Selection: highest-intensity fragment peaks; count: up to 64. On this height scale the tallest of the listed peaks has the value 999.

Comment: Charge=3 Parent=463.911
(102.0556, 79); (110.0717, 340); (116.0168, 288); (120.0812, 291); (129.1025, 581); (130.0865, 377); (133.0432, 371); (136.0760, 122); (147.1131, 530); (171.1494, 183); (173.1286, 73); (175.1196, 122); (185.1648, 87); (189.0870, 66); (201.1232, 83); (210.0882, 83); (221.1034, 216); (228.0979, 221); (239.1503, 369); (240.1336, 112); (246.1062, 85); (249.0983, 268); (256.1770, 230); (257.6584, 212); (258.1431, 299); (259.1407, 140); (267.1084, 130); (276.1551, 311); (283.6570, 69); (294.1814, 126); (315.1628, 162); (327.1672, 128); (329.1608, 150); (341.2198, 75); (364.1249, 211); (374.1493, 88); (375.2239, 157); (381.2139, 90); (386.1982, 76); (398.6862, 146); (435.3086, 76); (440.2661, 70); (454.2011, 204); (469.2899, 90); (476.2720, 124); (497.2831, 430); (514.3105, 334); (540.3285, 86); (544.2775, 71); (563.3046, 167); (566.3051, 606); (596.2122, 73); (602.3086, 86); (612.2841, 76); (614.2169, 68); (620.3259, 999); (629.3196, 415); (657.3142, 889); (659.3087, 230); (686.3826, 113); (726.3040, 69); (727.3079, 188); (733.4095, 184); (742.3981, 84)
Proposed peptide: VRPSGC(+57.02)IGSTVEK
How sure: 0.99
Other contenders: n/a
PTMs: carbamidomethylation on C6 | Formula: C57H100N18O20S | Monoisotopic mass: 1388.7082 Da | Explained intensity: 54% | Bond coverage: 10 of 12 | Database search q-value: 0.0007 | Specificity: one end was not made by the enzyme
Ion assignments: {"620.3259": "y6", "657.3142": "b6", "129.1025": "y1-H2O", "147.1131": "y1", "497.2831": "b5", "629.3196": "a6", "130.0865": "y1-NH3", "133.0432": "Imm-C(cam)", "239.1503": "b2-NH3", "276.1551": "y2", "258.1431": "y2-H2O", "256.1770": "b2", "228.0979": "internal-GST-H2O", "733.4095": "y7", "563.3046": "y5", "375.2239": "y3", "329.1608": "b6^2+", "476.2720": "y4", "469.2899": "a5", "602.3086": "y6-H2O", "246.1062": "internal-GST", "102.0556": "Imm-E", "440.2661": "b4"}

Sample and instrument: Enzymatic digestion was performed using trypsin. For these spectra the fragmentation method was HCD.